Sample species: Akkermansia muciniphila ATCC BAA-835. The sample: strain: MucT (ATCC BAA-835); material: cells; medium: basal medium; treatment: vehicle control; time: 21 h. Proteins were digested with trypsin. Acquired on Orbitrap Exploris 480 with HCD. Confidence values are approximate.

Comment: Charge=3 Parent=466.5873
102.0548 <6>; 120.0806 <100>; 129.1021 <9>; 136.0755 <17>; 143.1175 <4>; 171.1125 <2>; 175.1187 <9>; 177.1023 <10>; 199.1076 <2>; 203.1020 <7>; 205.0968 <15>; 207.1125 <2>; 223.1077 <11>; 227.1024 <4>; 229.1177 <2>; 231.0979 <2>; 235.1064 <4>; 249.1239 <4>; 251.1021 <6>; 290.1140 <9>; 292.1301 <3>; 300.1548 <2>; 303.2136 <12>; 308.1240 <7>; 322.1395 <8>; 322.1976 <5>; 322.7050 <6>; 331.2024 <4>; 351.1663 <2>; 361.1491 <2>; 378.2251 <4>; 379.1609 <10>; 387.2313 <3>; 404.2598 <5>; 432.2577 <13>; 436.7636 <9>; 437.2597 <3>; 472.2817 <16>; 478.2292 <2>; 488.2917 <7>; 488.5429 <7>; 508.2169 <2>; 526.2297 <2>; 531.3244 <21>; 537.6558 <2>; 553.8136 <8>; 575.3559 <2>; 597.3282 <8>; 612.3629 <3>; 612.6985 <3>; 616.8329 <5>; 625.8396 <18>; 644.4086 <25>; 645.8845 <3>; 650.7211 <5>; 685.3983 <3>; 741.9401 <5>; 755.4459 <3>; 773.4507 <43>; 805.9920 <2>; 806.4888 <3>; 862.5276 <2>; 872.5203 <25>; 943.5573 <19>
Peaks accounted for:
y1 +R	175.1187
y2 +K	303.2136
y3 +E	432.2577
y4 +V	531.3244
y5 +L	644.4086
y5++	322.7050
y6 +E	773.4507
y6++	387.2313
y7 +V	872.5203
y7++	436.7636
y8 +A	943.5573
y8++	472.2817
y9++ +Y	553.8136
y10++ +S	597.3282
y11++ +G	625.8396
b2 +FG	205.0968
b3 +S	292.1301
b5 +YA	526.2297
y6-H2O	755.4459
y6-H2O++	378.2251
y11-H2O++	616.8329
b5-H2O	508.2169
a2	177.1023
internal-AV-CO	143.1175
internal-AV	171.1125
internal-YA-CO	207.1125
internal-SY-CO	223.1077
internal-VE	229.1177
internal-YA	235.1064
internal-SY	251.1021
internal-GSY-H2O	290.1140
internal-AVE	300.1548
internal-GSY	308.1240
internal-SYA	322.1395
internal-GSYA	379.1609
immonium E	102.0548
immonium F	120.0806
immonium Y	136.0755
Call: FGSYAVELVEKR (confident)
Monoisotopic mass: 1396.7351 Da
Matched intensity: 83%
Protein's organism: Akkermansia muciniphila